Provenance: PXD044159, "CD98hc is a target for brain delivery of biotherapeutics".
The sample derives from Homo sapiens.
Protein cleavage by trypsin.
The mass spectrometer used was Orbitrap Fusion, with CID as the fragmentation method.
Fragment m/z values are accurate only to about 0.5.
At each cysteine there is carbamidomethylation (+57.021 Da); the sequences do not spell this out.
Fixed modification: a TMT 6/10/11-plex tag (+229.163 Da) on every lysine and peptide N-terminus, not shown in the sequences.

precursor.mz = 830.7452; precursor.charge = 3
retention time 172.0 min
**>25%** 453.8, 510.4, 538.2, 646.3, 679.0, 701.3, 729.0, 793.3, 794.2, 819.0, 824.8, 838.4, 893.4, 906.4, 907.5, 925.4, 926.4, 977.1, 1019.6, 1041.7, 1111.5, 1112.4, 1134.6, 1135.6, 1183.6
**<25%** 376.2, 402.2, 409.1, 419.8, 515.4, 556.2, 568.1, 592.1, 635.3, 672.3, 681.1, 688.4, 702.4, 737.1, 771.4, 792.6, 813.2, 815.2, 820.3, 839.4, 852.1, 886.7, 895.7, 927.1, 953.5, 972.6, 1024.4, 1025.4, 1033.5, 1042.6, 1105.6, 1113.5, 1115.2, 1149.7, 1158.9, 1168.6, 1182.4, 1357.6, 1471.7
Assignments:
ion	m/z
y3 +FSR	409.1
y4 +E	538.2
y5 +Y	701.3
y6 +H	838.4
y6++	419.8
y7 +S	925.4
y8 +V	1024.4
y9 +S	1111.5
y9++	556.2
y10 +A	1182.4
y10++	592.1
y11++ +S	635.3
y12++ +S	679.0
y13 +D	1471.7
b2 +GD	402.2
b3 +L	515.4
b4 +M	646.3
b5 +F	793.3
b6 +L	906.4
b7 +L	1019.6
b8 +D	1134.6
b15++	895.7
b16++ +Y	977.1
b17++ +E	1041.7
b18++ +F	1115.2
b19++ +S	1158.9
y6-H2O	820.3
b19-H2O++	1149.7
prec-H2O+++	824.8
y5 iso1	702.4
b5 iso1	794.2
y6 iso1	839.4
b6 iso1	907.5
y7 iso1	926.4
b8 iso1	1135.6
Candidate: GDLMFLLDSSASVSHYEFSR
Match probability: 99%
Error: +1.5 ppm | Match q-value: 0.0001 | Taxon: Homo sapiens | Neutral mass: 2489.214 Da